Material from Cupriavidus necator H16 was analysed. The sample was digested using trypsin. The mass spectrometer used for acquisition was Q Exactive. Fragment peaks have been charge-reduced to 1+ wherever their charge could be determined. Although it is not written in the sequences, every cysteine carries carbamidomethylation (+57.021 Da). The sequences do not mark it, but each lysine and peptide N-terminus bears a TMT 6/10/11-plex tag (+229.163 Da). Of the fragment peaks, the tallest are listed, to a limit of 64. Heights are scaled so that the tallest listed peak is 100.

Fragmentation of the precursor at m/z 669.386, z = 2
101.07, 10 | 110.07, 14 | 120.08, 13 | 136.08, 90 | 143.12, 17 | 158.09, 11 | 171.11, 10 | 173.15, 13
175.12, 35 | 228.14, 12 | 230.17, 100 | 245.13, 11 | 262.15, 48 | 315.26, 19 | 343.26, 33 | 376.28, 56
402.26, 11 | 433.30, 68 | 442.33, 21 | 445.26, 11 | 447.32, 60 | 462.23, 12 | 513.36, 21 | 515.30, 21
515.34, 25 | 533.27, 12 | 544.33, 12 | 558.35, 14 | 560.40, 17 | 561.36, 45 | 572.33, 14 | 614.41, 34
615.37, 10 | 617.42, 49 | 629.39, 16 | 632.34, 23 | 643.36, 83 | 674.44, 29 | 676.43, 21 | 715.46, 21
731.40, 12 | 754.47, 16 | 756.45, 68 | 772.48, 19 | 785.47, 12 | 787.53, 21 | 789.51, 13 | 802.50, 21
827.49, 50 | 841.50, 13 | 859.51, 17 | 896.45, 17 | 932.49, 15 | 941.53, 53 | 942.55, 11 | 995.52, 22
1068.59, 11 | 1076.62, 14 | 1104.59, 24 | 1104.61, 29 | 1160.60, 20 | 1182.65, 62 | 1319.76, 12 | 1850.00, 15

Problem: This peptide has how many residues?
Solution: Peptide length = 10 residues.

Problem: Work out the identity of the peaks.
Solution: {"136.08": "immonium Y", "158.09": "y1-NH3", "175.12": "y1", "230.17": "whole tag", "245.13": "y2-NH3", "262.15": "y2", "315.26": "a1", "343.26": "b1", "442.33": "b2", "513.36": "b3", "676.43": "b4", "789.51": "b5", "896.45": "y8", "995.52": "y9", "1076.62": "b8"}

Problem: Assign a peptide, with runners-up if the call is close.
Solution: LVAYLTGESR
Posterior probability: 0.99
Other candidates: nothing close